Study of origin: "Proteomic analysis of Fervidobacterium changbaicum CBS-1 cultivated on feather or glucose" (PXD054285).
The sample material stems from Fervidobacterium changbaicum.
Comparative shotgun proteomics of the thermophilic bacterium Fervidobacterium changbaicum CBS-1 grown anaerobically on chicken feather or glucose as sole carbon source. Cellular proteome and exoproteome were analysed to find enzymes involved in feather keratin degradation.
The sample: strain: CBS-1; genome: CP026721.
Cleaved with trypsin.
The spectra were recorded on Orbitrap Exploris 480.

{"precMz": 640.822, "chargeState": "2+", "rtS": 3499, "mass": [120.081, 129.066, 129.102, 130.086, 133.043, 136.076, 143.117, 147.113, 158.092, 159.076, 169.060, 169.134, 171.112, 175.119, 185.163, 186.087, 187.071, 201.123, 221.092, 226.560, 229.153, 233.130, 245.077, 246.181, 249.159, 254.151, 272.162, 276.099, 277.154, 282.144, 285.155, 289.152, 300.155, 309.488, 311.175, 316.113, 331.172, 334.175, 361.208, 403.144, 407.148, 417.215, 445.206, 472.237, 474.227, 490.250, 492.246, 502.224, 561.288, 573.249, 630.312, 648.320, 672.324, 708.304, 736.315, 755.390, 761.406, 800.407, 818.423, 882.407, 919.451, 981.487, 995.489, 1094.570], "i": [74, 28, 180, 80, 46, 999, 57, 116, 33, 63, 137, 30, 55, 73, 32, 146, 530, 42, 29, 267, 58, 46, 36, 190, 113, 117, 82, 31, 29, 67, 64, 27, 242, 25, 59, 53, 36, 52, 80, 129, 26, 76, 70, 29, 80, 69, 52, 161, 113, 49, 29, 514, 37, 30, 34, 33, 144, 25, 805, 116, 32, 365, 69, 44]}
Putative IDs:
  EGLYGISAEDVK (confidence 99%)
Chemical formula: C56H89N13O21
Calculated monoisotopic mass: 1279.6296 Da
Explained intensity: 74%
Cleavages seen: 10 of 11
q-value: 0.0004
Protein: Triosephosphate isomerase (tpiA, A0ABX5QTV0)
Residues: 138-149
Protein's organism: Fervidobacterium changbaicum
Measured neutral mass: 1279.629 Da
Residues the ladder does not order: E1-G2
Fragment annotation: 129.10 is y1-H2O; 130.09 is y1-NH3; 136.08 is imm. Y; 143.12 is GL-CO internal; 147.11 is y1; 159.08 is a2; 169.06 is b2-H2O; 171.11 is GL internal; 187.07 is b2; 201.12 is IS internal; 221.09 is YG internal; 229.15 is y2-NH3; 245.08 is ED internal; 246.18 is y2; 249.16 is LY-CO internal; 272.16 is a3; 277.15 is LY internal; 282.14 is b3-H2O; 300.16 is b3; 316.11 is AED internal; 334.18 is GLY internal; 361.21 is y3; 403.14 is SAED internal; 445.21 is b4-H2O; 472.24 is y4-H2O; 490.25 is y4; 561.29 is y5; 630.31 is y6-H2O; 648.32 is y6; 761.41 is y7; 800.41 is y8-H2O; 818.42 is y8; 981.49 is y9; 1094.57 is y10